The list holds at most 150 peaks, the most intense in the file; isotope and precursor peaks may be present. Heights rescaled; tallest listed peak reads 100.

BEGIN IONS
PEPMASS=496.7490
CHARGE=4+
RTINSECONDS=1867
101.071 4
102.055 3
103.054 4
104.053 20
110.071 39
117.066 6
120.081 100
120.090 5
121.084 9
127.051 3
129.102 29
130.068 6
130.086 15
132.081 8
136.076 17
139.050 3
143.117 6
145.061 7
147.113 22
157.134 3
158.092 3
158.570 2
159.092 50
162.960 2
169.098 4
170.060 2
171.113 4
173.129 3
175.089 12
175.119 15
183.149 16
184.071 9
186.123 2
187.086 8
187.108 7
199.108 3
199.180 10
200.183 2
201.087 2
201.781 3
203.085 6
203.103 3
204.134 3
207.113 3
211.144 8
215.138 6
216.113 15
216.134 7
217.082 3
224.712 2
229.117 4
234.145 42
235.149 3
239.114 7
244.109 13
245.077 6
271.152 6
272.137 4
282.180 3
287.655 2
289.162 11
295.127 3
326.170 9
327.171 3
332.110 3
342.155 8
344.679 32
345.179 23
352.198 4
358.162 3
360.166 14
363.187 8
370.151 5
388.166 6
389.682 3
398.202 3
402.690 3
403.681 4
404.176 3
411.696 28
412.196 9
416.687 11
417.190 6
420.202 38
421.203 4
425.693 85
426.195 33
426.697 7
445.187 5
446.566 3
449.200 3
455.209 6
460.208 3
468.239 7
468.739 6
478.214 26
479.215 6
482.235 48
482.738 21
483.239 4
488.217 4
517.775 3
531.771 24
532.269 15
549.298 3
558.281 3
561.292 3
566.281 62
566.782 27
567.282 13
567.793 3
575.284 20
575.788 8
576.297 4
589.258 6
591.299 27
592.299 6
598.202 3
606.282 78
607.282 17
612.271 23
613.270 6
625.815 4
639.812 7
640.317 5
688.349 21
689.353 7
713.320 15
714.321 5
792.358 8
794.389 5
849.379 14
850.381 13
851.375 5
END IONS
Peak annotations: immonium F = 120.081 | b7²⁺ = 425.693 | b10-H2O²⁺ = 566.281 | b8²⁺ = 482.235 | y2 = 234.145 | immonium H = 110.071 | b7²⁺ 13C = 426.195 | y6²⁺ = 344.679 | y1-H2O = 129.102 | b10-H2O²⁺ 13C = 566.782 | y5 = 591.299 | y4 = 478.214 | b9²⁺ = 531.771 | b5 = 612.271 | y3-H2O = 345.179 | y1 = 147.113 | y6 = 688.349 | b8²⁺ 13C = 482.738 | b10²⁺ = 575.284 | internal PL-CO = 183.149 | b9²⁺ 13C = 532.269 | b6 = 713.320 | y1-NH3 = 130.086 | b10-H2O²⁺ 13C2 = 567.282 | b7-H2O²⁺ = 416.687 | internal PLD = 326.170 | immonium F 13C = 121.084 | y3 = 363.187 | internal PL = 211.144 | b10²⁺ 13C = 575.788 | internal TH = 239.114 | y2-H2O = 216.134 | b11-H2O²⁺ = 639.812 | y6 13C = 689.353 | internal VS = 187.108 | b7²⁺ 13C2 = 426.697 | y4 13C = 479.215 | b5 13C = 613.270 | y5 13C = 592.299 | b2 = 271.152 | b7-H2O²⁺ 13C = 417.190 | internal ED = 245.077 | b6 13C = 714.321 | b11-H2O²⁺ 13C = 640.317 | internal THL = 352.198 | internal VS-H2O = 169.098 | internal LD = 229.117 | b8²⁺ 13C2 = 483.239 | internal DT = 217.082 | internal LDE = 358.162 | internal PLD 13C = 327.171 | y2 13C = 235.149 | y4-H2O = 460.208 | immonium E = 102.055 | internal DES = 332.110
Best candidate: RNPEDTHLVSFPLDESK, 99%
Modified residues: none
Elemental formula: C86H134N24O30
Monoisotopic mass: 1982.9698 Da
Intensity explained: 60%
Organism: Salmo salar
Neutral mass: 1982.967 Da

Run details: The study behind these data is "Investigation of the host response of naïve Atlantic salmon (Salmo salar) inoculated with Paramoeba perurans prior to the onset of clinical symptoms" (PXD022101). The sample derives from Salmo salar. Sample details: material: blood serum. Digestion of the proteins employed trypsin. Recorded with HCD fragmentation (instrument: Q Exactive).